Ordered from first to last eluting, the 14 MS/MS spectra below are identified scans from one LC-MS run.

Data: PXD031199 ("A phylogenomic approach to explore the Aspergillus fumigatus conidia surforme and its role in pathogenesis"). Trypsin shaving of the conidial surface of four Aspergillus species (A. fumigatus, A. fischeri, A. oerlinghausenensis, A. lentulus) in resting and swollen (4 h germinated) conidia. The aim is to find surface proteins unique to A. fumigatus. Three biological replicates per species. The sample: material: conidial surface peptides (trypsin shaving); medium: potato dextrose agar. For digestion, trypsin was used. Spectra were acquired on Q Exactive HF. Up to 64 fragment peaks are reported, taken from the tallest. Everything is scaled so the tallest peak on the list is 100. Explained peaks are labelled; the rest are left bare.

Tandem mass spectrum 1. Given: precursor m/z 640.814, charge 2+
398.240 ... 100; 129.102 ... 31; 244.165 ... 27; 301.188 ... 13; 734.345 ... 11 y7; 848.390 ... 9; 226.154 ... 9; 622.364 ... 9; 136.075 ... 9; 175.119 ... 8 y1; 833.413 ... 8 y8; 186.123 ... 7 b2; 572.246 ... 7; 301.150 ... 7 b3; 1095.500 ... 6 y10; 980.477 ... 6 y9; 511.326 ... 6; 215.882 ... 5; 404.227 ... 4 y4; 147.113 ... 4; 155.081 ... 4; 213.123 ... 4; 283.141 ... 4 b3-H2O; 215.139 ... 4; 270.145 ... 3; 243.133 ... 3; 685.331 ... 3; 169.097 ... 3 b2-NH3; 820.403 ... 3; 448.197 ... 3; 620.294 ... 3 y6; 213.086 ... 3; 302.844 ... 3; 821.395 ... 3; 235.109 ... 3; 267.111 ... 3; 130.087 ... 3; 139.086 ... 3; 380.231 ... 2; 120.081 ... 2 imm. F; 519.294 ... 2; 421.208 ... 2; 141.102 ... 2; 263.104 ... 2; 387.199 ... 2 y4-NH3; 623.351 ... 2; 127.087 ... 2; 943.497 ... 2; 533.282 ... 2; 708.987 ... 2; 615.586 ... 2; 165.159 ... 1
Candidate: GKDFVNSETGAR
Estimated confidence: secure
Alternatives: none

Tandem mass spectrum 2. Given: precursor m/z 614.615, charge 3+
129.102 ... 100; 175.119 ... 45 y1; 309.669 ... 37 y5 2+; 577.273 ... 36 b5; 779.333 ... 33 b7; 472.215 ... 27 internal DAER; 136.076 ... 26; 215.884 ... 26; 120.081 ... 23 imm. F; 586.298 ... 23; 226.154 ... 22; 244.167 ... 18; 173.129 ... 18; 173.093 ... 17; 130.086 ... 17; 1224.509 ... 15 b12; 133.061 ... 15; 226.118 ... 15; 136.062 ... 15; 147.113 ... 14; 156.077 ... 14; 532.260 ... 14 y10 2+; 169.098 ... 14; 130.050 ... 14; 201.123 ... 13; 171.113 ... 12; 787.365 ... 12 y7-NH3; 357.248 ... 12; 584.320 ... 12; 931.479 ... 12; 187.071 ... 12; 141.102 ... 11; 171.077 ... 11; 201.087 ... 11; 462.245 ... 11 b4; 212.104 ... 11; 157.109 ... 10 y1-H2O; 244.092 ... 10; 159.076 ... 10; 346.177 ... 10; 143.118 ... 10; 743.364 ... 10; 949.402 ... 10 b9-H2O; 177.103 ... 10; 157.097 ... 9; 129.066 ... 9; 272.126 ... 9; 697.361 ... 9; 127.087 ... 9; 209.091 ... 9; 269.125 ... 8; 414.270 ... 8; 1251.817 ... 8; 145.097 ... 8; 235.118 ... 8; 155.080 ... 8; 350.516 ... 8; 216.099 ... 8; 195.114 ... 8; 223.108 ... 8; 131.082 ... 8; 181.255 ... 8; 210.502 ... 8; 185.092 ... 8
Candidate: RASFDSDTSAADAERSR
Estimated confidence: probable
Alternatives: none

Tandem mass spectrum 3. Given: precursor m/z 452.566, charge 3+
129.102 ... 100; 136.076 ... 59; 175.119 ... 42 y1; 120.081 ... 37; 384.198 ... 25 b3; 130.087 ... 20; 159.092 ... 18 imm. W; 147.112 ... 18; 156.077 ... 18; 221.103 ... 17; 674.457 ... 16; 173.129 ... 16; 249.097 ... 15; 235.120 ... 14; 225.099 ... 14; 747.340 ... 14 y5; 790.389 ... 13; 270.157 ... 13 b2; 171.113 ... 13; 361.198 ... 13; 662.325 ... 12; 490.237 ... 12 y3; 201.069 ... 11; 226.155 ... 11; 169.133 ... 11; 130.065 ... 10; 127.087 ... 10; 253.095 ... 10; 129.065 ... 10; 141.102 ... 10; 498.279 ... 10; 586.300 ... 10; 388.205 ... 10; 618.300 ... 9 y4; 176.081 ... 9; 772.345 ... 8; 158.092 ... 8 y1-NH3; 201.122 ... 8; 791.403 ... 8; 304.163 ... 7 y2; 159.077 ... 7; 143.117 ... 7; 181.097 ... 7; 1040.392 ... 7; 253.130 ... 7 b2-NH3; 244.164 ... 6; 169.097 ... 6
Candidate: [Acetyl]-ARNPKEQWER
Estimated confidence: secure
Alternatives: none

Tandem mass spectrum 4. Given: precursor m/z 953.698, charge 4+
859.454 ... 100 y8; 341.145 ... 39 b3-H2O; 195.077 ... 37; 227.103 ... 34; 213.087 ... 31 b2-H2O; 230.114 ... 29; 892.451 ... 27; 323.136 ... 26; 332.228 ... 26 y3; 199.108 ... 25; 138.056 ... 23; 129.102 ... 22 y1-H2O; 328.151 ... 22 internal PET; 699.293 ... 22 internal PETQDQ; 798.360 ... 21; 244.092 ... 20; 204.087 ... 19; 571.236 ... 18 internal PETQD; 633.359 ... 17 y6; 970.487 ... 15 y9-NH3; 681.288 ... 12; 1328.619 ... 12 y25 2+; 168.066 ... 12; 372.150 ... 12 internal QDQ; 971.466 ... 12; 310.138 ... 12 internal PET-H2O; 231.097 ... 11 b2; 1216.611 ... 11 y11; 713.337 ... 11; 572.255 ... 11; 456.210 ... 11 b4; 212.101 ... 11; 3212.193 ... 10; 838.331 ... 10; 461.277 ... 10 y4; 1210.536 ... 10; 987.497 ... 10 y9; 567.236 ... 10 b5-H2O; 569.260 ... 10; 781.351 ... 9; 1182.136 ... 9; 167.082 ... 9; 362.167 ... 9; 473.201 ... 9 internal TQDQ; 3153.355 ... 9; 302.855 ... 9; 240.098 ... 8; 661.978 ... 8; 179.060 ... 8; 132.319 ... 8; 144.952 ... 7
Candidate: ETQPETQDQVPTETPRGEEAAATETQQPETAEGKK
Estimated confidence: probable
Alternatives: none

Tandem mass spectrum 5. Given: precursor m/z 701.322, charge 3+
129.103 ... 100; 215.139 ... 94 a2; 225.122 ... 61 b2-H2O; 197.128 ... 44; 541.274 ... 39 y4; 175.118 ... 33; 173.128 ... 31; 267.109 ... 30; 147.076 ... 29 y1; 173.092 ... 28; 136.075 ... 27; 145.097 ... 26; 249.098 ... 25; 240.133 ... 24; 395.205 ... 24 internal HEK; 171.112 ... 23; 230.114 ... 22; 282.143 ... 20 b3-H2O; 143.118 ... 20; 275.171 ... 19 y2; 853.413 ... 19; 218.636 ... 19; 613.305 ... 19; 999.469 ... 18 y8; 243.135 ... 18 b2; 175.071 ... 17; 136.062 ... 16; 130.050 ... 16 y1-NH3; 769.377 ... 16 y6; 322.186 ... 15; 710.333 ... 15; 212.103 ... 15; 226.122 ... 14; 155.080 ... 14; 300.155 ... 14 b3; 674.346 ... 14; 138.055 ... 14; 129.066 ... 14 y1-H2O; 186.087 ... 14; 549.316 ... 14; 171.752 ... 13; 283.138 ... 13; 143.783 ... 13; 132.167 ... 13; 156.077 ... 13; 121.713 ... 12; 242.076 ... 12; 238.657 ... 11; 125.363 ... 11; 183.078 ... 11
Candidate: ELGLSSDSGQETEEVHEKQ
Estimated confidence: probable
Alternatives: none

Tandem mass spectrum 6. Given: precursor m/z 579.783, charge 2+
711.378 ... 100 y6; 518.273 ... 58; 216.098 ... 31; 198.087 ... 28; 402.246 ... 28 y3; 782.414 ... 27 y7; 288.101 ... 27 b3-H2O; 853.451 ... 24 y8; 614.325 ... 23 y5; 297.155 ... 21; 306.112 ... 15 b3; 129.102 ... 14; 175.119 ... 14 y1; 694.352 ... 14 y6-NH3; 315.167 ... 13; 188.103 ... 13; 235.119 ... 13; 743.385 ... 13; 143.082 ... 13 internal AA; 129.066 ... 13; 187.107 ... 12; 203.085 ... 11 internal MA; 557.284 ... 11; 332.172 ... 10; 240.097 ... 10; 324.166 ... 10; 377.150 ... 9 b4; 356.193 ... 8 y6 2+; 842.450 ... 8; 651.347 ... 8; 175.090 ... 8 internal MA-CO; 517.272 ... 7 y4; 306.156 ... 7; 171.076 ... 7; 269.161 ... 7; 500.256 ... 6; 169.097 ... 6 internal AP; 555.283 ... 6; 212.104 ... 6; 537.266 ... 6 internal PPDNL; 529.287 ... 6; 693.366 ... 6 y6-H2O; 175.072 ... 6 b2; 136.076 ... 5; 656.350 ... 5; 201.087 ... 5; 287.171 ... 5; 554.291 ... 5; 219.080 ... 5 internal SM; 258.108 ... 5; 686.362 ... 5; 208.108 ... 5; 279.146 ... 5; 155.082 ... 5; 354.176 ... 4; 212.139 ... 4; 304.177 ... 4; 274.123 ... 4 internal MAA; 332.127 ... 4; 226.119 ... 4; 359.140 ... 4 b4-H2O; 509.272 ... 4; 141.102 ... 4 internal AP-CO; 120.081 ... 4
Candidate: SSMAAPPDNLR
Estimated confidence: secure
Alternatives: none

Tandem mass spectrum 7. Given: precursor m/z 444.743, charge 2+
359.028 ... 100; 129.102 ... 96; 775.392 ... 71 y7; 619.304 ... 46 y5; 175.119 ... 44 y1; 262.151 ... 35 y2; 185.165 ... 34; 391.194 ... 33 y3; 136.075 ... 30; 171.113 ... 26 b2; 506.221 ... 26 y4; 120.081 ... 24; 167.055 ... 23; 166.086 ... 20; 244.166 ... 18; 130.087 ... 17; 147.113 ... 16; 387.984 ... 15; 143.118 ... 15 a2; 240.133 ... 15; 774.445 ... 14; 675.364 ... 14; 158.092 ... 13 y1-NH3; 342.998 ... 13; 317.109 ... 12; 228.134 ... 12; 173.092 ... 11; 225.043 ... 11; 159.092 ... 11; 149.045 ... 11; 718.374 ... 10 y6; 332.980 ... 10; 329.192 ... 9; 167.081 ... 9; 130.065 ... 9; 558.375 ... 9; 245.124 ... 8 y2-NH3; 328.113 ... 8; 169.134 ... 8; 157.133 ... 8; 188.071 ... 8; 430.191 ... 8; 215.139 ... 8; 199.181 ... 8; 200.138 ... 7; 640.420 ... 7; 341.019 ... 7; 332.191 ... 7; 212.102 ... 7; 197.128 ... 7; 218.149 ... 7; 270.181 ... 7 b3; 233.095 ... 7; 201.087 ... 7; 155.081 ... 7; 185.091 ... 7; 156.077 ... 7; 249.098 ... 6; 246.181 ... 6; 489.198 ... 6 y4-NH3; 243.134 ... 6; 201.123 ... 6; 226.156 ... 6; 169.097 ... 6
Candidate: IGVLDESR
Estimated confidence: secure
Alternatives: none

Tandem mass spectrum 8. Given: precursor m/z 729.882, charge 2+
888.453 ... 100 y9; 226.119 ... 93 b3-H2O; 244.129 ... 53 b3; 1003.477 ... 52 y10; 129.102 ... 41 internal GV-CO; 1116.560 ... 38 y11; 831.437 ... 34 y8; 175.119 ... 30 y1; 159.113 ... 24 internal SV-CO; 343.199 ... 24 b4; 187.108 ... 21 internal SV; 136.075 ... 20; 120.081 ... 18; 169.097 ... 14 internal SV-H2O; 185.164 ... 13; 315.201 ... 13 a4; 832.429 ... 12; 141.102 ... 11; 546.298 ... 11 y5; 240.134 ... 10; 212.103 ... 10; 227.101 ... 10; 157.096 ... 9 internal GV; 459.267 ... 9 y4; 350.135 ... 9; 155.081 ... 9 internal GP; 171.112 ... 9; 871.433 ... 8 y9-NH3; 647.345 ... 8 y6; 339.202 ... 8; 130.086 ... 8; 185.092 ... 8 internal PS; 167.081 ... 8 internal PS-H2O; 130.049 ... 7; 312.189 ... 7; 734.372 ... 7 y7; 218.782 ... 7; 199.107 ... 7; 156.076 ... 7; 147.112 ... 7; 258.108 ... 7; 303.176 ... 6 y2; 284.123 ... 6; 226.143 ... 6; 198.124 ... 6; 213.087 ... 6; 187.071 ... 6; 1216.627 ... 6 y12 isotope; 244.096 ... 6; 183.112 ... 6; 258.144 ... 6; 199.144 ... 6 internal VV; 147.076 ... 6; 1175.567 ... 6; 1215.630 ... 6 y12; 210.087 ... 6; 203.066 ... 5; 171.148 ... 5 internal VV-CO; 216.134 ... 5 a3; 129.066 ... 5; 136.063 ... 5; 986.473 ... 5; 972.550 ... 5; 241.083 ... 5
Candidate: GSVVLDGPSTSGVQR
Estimated confidence: secure
Alternatives: none

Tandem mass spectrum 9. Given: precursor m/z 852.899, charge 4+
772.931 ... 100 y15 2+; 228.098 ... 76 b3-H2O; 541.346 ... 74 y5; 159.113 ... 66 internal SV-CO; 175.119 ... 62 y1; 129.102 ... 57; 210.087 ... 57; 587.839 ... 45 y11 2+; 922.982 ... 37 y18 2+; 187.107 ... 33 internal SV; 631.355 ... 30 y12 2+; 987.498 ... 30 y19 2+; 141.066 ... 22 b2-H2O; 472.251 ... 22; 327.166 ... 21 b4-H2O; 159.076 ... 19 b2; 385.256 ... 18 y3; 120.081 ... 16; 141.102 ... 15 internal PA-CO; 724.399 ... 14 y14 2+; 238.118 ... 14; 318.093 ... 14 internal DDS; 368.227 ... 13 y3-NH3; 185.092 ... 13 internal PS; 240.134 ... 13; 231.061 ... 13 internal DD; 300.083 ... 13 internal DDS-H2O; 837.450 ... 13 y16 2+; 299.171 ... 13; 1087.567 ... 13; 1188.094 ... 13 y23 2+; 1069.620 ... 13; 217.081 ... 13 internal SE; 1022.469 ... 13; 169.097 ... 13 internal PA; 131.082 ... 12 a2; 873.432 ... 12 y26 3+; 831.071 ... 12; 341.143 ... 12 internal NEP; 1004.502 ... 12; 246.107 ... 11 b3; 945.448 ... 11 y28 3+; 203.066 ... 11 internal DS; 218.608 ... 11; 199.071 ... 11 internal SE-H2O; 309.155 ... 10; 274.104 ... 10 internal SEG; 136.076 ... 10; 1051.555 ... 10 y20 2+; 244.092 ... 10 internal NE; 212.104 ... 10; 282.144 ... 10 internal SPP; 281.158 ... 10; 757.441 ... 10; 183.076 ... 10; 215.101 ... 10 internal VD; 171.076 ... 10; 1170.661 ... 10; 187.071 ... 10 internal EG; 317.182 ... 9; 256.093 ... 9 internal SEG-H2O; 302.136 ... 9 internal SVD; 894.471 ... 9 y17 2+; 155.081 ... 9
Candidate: GTSVDDSEGADDSAKEGNEPSVSPPPARDGVPIR
Estimated confidence: secure
Alternatives: none

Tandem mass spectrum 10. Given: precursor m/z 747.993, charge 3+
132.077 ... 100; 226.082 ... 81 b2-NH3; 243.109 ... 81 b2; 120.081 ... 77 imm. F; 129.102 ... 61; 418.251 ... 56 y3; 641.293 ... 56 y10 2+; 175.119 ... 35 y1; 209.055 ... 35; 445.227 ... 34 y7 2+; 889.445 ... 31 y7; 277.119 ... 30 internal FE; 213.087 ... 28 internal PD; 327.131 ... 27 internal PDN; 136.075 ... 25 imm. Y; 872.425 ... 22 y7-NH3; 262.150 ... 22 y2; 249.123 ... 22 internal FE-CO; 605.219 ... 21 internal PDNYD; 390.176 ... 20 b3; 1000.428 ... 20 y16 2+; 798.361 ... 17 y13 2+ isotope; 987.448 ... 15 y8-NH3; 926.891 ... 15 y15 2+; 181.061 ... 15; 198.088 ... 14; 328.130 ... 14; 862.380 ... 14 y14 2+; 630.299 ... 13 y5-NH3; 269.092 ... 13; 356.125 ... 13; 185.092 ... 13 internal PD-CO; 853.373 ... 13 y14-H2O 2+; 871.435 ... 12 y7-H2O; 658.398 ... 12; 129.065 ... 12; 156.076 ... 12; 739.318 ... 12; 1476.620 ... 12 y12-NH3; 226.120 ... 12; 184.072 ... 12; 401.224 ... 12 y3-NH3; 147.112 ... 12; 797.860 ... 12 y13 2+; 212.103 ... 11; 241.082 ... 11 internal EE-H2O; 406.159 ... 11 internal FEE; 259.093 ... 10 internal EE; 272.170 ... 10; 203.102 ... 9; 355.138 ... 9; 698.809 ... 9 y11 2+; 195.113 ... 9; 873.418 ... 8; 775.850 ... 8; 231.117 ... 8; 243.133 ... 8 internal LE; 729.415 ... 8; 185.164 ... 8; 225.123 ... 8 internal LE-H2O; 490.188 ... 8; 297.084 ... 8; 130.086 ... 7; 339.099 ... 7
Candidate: NQFEETPDNYDLENDRSR
Estimated confidence: secure
Alternatives: none

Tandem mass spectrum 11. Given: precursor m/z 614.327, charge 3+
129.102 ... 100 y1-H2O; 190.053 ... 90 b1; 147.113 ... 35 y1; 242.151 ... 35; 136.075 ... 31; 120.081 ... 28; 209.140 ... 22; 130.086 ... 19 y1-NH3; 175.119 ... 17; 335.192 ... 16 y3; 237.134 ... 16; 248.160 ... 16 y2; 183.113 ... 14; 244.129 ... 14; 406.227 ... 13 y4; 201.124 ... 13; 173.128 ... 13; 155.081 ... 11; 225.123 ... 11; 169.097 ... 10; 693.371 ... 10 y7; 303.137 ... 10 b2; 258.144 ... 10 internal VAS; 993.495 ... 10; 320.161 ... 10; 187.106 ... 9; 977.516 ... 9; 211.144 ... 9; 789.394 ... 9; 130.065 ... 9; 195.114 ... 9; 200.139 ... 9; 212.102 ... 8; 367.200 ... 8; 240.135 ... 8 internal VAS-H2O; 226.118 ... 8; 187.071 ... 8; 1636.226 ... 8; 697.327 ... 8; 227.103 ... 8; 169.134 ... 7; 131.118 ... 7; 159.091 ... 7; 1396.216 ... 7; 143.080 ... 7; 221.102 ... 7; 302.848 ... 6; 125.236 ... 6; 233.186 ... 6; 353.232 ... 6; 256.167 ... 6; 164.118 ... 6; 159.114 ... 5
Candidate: [Acetyl]-M[Oxidation]LQVPVREHSTVASTK
Estimated confidence: probable
Alternatives: none

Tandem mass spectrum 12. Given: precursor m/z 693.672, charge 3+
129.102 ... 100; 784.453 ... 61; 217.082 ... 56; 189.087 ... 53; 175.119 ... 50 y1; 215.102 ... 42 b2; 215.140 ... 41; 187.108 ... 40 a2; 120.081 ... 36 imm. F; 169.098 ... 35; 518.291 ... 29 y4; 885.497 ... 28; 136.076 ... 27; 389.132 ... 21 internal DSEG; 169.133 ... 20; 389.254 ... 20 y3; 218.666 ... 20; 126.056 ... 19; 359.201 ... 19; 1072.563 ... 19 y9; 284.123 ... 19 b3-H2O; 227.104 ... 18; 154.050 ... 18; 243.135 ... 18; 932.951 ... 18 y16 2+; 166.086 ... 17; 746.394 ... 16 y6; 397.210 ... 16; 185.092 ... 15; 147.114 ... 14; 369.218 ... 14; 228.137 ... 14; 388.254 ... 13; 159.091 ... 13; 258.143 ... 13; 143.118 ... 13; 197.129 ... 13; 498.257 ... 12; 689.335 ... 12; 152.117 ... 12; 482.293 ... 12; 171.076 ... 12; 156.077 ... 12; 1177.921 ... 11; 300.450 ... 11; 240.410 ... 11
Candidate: VDSEGFSERPQTIDEITR
Estimated confidence: probable
Alternatives: none

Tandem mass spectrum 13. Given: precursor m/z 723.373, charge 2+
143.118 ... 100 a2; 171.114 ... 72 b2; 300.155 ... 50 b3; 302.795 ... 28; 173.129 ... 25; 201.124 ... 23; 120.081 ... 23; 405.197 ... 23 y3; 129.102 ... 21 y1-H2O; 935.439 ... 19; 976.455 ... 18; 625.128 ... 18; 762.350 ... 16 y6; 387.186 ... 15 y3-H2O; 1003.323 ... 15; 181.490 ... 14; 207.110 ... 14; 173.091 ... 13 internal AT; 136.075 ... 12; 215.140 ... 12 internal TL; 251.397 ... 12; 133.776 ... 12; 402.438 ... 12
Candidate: GLEVATLDIEEEK
Estimated confidence: probable
Alternatives: none

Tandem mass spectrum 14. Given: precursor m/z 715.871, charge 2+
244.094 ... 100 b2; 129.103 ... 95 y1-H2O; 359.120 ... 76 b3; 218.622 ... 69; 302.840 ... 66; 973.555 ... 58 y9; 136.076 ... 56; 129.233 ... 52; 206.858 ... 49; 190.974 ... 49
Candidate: NEDVTVLEAELAK
Estimated confidence: probable
Alternatives: none